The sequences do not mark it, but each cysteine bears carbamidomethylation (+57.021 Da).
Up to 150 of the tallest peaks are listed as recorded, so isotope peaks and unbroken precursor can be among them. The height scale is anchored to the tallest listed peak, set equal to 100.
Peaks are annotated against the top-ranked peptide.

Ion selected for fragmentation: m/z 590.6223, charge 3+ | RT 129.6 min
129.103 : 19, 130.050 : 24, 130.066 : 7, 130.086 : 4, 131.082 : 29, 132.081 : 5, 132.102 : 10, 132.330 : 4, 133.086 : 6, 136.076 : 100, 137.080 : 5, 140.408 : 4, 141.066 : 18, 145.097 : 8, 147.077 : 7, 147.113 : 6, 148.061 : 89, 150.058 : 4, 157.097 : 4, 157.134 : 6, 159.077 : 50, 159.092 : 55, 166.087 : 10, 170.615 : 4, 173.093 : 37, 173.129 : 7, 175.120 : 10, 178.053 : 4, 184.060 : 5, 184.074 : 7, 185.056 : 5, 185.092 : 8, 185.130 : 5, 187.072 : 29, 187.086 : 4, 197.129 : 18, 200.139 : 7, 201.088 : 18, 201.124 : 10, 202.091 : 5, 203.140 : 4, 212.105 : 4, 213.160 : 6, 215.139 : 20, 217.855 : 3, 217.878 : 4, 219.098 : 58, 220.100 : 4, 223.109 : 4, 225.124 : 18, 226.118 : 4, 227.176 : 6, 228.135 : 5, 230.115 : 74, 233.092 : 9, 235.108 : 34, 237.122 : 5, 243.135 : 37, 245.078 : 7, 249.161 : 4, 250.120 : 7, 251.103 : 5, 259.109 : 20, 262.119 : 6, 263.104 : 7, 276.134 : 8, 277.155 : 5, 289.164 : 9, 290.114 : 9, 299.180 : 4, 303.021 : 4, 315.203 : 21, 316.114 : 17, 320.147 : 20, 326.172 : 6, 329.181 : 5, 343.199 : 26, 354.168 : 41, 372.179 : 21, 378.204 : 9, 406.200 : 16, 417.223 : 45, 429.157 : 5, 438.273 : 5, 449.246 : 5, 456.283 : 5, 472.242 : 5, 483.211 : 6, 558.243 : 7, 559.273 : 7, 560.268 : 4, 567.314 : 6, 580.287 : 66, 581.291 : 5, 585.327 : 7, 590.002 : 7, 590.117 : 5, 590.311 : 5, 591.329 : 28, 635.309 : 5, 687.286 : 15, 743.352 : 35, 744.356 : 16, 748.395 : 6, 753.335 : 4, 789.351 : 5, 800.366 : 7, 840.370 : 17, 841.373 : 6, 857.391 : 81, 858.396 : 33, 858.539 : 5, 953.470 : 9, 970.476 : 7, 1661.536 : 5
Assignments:
m/z 136.076: immonium Y
m/z 137.080: immonium Y iso1
m/z 159.077: a2
m/z 175.120: y1
m/z 187.072: b2
m/z 289.164: y2
m/z 316.114: b3
m/z 372.179: y5²⁺
m/z 417.223: y3
m/z 558.243: b5
m/z 580.287: y4
m/z 581.291: y4 iso1
m/z 687.286: b6
m/z 743.352: y5
m/z 744.356: y5 iso1
m/z 800.366: b7
m/z 840.370: y6-NH3
m/z 841.373: y6-NH3 iso1
m/z 857.391: y6
m/z 858.396: y6 iso1
m/z 970.476: y7
Candidate peptides:
  ADELEELINYYQNR, very strong, 99%
Molecular formula: C77H116N20O28
Calculated monoisotopic mass: 1768.8268 Da
Precursor error: +10.3 ppm
Cleavages seen: 11 of 13
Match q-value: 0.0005
From protein: Clathrin heavy chain (NEMVEDRAFT_v1g163153, A7RVC0)
Location: 1281-1294
Taxon: Nematostella vectensis
Termini: one end was not made by the enzyme
Residues the ladder does not order: A1-D2, L4-E5

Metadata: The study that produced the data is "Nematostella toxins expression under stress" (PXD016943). Derived from Nematostella vectensis. Experimental condition: material: whole polyps (3 females pooled); strain: North Carolina population; treatment: control (20 °C, normal conditions). Proteins were proteolysed with trypsin. Acquisition details: instrument Q Exactive, fragmentation HCD.